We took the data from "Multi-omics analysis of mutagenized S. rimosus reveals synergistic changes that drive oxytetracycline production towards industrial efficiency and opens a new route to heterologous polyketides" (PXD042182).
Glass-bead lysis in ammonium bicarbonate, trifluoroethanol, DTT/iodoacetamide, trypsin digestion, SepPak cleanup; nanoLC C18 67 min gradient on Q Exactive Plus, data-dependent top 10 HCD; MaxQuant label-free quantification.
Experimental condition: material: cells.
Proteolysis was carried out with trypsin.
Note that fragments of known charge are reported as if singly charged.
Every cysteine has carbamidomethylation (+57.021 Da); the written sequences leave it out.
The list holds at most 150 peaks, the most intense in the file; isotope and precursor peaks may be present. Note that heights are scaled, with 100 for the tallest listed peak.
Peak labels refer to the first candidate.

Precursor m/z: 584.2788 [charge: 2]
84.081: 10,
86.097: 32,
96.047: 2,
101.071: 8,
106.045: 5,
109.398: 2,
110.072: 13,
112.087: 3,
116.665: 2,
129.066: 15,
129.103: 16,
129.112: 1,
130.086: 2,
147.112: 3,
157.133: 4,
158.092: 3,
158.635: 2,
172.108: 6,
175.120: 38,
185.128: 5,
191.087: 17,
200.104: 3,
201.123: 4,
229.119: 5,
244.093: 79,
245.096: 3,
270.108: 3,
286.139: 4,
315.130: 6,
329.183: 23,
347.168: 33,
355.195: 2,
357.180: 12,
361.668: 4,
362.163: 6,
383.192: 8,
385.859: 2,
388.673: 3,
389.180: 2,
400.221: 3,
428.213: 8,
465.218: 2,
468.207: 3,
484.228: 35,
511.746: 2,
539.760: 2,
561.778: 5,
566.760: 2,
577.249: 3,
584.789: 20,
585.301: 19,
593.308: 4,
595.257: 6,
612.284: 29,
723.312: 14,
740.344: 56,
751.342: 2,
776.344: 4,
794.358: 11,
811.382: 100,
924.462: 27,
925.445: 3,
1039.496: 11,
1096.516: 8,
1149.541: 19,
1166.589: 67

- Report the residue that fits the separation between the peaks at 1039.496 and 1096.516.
  The gap equals 57.020 and corresponds to glycine (G), which has a residue mass of 57.021.

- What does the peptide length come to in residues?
  Residues: 11.

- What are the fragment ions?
  175.12 = y1+ +R, 347.17 = y3+ +GD, 484.23 = y4+ +H, 612.28 = y5+ +Q, 740.34 = y6+ +Q, 811.38 = y7+ +A, 924.46 = y8+ +L, 1039.50 = y9+ +D, 1096.52 = y10+ +G, 129.07 = b2+ +AG, 244.09 = b3+ +D, 357.18 = b4+ +L, 428.21 = b5+ +A, 158.09 = y1-NH3+, 595.26 = y5-NH3+, 723.31 = y6-NH3+, 361.67 = y6-H2O++, 362.16 = y6-NH3++, 794.36 = y7-NH3+, 539.76 = y10-H2O++, 101.07 = a2+, 329.18 = a4+, 400.22 = a5+, 157.13 = internal-LA-CO, 172.11 = internal-AQ-CO, 185.13 = internal-LA, 200.10 = internal-AQ, 201.12 = internal-DL-CO, 229.12 = internal-DL, 286.14 = internal-GDL, 465.22 = internal-AQQH, 86.10 = Imm-L/I, 110.07 = Imm-H, 112.09 = Imm-R-NH3, 245.10 = b3+ iso1

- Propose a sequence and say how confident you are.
  - AGDLAQQHGDR - 0.99